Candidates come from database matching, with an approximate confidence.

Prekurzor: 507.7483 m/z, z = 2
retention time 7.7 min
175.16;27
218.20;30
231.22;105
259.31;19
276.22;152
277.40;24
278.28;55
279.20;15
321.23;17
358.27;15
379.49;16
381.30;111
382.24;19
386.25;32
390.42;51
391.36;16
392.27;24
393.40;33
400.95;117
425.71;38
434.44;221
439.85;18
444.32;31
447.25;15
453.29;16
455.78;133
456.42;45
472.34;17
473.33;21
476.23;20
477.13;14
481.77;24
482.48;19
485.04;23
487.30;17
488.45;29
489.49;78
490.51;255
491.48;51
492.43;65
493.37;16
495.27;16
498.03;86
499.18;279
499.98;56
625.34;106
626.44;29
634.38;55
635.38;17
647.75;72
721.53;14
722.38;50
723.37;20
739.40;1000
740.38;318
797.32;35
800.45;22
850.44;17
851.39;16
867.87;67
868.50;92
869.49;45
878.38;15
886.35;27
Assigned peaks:
  218.20 y2
  276.22 b2
  381.30 y3
  382.24 y3+i
  434.44 y7^2
  625.34 y5
  626.44 y5+i
  634.38 b5
  635.38 b5+i
  722.38 y6-17
  723.37 y6-17+i
  739.40 y6
  740.38 y6+i
  797.32 b6
  868.50 b7
  869.49 b7+i
Candidate: FKNDEYAK
ID confidence: 0.98
Formula: C46H67N11O15; Calculated mass: 1013.4818 Da; Precursor error: +0.2 ppm; Intensity explained: 51%; Bonds covered: 6 of 7; Observed mass: 1013.482 Da

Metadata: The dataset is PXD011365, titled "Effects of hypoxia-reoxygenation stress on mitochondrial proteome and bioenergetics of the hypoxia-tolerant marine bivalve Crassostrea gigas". The specimen is from Magallana gigas. Sample details: material: gill mitochondria. Digestion of the proteins employed trypsin. Dissociation method: CID. Fragment m/z values are accurate only to about 0.5.